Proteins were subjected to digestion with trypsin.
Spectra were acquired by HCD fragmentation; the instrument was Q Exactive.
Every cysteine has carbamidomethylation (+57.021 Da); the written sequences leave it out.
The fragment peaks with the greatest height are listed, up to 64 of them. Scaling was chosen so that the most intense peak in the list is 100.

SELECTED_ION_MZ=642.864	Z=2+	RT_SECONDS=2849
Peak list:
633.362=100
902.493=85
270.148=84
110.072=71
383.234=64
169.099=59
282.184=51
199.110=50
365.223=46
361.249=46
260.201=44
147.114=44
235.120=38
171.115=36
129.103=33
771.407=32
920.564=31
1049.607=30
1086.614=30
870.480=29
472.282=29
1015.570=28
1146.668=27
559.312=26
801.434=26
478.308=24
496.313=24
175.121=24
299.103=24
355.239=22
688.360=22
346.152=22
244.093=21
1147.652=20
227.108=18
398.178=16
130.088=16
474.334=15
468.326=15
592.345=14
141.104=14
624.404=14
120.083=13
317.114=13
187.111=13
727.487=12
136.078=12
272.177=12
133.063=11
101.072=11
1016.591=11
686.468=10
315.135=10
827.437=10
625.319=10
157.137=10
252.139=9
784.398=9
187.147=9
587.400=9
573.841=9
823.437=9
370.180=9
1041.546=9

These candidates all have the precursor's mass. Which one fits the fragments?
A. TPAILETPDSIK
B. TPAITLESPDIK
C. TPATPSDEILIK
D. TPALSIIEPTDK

B

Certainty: 0.99
Peak assignments:
ion	m/z
y1-H2O	129.103
y1-NH3	130.088
y1	147.114
a2	171.115
b2	199.110
b3-H2O	252.139
y2	260.201
b3	270.148
internal-PAI	282.184
a4	355.239
b4-H2O	365.223
b4	383.234
y4	472.282
y5	559.312
y11++	592.345
y6	688.360
y7	801.434
y8	902.493
y9	1015.570
y10	1086.614